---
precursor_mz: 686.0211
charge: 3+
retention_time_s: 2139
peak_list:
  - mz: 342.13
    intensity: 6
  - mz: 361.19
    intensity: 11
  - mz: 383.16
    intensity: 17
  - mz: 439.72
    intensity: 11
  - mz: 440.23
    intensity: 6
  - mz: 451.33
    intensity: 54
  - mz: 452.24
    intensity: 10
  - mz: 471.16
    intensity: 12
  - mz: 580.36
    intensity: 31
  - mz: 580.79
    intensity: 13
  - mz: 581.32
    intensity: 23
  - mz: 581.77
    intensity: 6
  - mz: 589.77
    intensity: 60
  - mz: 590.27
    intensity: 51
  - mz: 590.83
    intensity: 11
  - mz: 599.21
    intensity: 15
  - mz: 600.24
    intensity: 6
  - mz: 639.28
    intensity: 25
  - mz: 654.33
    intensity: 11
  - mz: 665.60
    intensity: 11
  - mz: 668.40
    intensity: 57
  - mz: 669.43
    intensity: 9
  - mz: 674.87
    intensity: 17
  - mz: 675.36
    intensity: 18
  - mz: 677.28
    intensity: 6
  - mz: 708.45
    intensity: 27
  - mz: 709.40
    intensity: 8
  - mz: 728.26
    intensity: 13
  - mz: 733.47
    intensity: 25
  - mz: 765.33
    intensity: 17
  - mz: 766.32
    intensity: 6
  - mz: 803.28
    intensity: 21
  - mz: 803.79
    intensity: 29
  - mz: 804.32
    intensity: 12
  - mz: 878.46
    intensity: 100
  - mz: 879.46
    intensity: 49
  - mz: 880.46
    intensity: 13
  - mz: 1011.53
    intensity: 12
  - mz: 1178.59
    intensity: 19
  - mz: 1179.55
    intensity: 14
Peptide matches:
* [+304.2071]-AM[+15.9949]GQGLPDEEQEK[+304.2071]: probable, 90%
Modified residues: a TMTpro tag on the N-terminus, oxidation on M2 and a TMTpro tag on K13
Formula: C74[13C]14H144N18[15N]4O31S
Monoisotopic mass: 2055.0440 Da
Precursor mass error: -1.2 ppm
Explained intensity: 54%
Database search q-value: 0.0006
Protein's organism: Homo sapiens
Annotated peaks: [(439.72, "b6(2+)"), (451.33, "y1"), (452.24, "y1+i"), (580.36, "y2 or b3"), (580.79, "y7-H2O(2+)"), (589.77, "y7(2+)"), (674.87, "y9(2+) or b10(2+)"), (708.45, "y3"), (709.40, "y3+i"), (765.33, "b5"), (766.32, "b5+i"), (803.79, "b12(2+)"), (878.46, "b6"), (879.46, "b6+i"), (1178.59, "y7"), (1179.55, "y7+i")]

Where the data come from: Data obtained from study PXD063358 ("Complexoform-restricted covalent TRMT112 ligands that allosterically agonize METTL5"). The sample was taken from Homo sapiens. Conditions of this sample: strain: Ramos; material: cells; extract: streptavidin enrichment of probe-labelled proteins (protein-directed ABPP); method: TMT multiplex, MS3, Orbitrap; multiplexed conditions: DMSO or competitors FWG-1A, FWG-1B, FWG-2A, FWG-2B (50 µM, 3 h) followed by alkyne probes FWG-3A, FWG-3B, FWG-4A, FWG-4B (10 µM, 1 h); fraction: 04. Peptides were generated by digestion with trypsin. Ions fragmented via CID. Low-resolution MS/MS; allow 0.5 m/z on fragment masses.